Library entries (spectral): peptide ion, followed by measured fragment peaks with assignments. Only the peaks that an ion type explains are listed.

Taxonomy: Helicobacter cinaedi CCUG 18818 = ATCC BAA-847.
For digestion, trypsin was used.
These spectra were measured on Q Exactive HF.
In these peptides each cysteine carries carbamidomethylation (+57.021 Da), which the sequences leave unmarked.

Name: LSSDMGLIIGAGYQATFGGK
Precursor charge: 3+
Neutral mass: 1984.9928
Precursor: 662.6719
101.071/11.5% = imm. Q
120.081/29.7% = imm. F
129.103/23.8% = y(1)-H2O
136.076/100.0% = imm. Y
147.112/12.1% = y(1)
171.114/17.2% = internal GL
173.129/17.3% = a(2)
201.123/20.0% = b(2)
227.176/14.6% = internal LI
261.156/37.2% = y(3)
284.196/21.7% = internal GLI
292.129/16.6% = internal YQ
408.226/38.6% = y(4)
417.179/19.5% = internal DMGL
509.274/45.7% = y(5)
573.231/17.8% = b(6)-H2O
580.308/62.3% = y(6)
591.250/22.4% = b(6)
686.322/22.0% = b(7)-H2O
691.339/32.2% = y(7)-NH3
704.327/41.0% = b(7)
708.364/41.8% = y(7)
817.412/31.7% = b(8)
871.420/22.9% = y(8)
928.444/67.3% = y(9)
1056.510/79.1% = y(11)
Assignment confidence: 99%

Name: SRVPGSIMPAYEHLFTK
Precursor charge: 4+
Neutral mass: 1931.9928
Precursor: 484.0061
104.053/42.7% = imm. M
110.072/23.5% = imm. H
120.081/84.7% = imm. F
129.102/68.8% = y(1)-H2O
130.087/30.0% = y(1)-NH3
136.076/48.9% = imm. Y
141.102/42.7% = internal PA-CO
147.113/54.0% = y(1)
169.097/58.4% = internal PA
169.134/22.4% = internal VP-CO
197.129/15.9% = internal VP
248.161/29.5% = y(2)
267.109/14.8% = internal EH
314.185/21.7% = y(5)-H2O(2+)
343.208/24.5% = b(3)
395.231/24.1% = y(3)
497.284/15.2% = b(5)
508.313/14.9% = y(4)
553.288/72.0% = y(9)(2+)
556.320/25.3% = a(6)
566.306/53.0% = b(6)-H2O
584.316/99.2% = b(6)
598.263/22.2% = internal PAYEH
645.372/21.2% = y(5)
669.403/100.0% = a(7)
679.390/16.4% = b(7)-H2O
697.398/89.6% = b(7)
711.347/26.6% = internal PAYEHL
774.411/21.8% = y(6)
937.484/44.5% = y(7)
1008.513/29.2% = y(8)
1105.567/21.1% = y(9)
Assignment confidence: 99%

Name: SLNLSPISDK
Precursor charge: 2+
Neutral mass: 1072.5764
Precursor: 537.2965
129.102/14.5% = y(1)-H2O
130.087/3.9% = y(1)-NH3
147.113/7.9% = y(1)
157.097/4.1% = internal SP-CO
173.128/100.0% = a(2)
183.113/3.1% = b(2)-H2O
183.149/5.0% = internal PI-CO
185.093/3.3% = internal SP
200.140/13.3% = internal LN-CO
201.123/20.9% = b(2)
211.144/4.0% = internal PI
228.134/12.7% = internal LN
262.140/6.0% = y(2)
297.156/2.2% = b(3)-H2O
298.140/2.2% = b(3)-NH3
298.177/7.2% = internal LSP
315.167/14.4% = b(3)
331.161/2.5% = y(3)-H2O
349.172/26.5% = y(3)
385.208/3.8% = internal SPIS
412.218/1.9% = internal NLSP
413.202/10.7% = internal PISD
428.252/2.1% = b(4)
462.257/3.3% = y(4)
541.296/4.2% = y(5)-H2O
559.308/46.9% = y(5)
628.332/4.6% = y(6)-H2O
646.341/41.6% = y(6)
759.423/13.9% = y(7)
855.452/2.5% = y(8)-H2O
856.441/9.4% = y(8)-NH3
873.468/33.0% = y(8)
Assignment confidence: 99%

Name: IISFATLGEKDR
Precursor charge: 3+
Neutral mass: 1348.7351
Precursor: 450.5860
120.081/33.6% = imm. F
173.092/4.9% = internal AT
173.128/8.8% = internal IS-CO
175.119/26.5% = y(1)
187.144/8.2% = internal TL-CO
197.129/3.3% = internal TL-H2O
199.180/100.0% = a(2)
201.124/11.8% = internal IS
207.113/85.1% = internal SF-CO
215.139/3.6% = internal TL
219.114/3.9% = internal FA
227.175/19.5% = b(2)
235.108/50.4% = internal SF
240.134/3.4% = internal EK-H2O
258.145/6.3% = internal EK
290.146/4.3% = y(2)
296.196/5.0% = b(3)-H2O
306.144/11.8% = internal SFA
314.207/9.3% = b(3)
359.197/6.9% = y(6)(2+)
407.191/4.8% = internal SFAT
409.721/10.4% = y(7)(2+)
418.240/13.2% = y(3)
436.237/5.5% = y(8)-H2O(2+)
445.241/13.0% = y(8)(2+)
518.773/5.5% = y(9)(2+)
562.290/7.0% = y(10)(2+)
587.279/4.6% = y(5)-NH3
604.305/69.8% = y(5)
717.395/33.5% = y(6)
803.461/3.9% = b(8)
818.436/44.2% = y(7)
871.460/5.8% = y(8)-H2O
889.473/46.4% = y(8)
1036.535/5.2% = y(9)
1123.568/4.1% = y(10)
Assignment confidence: 99%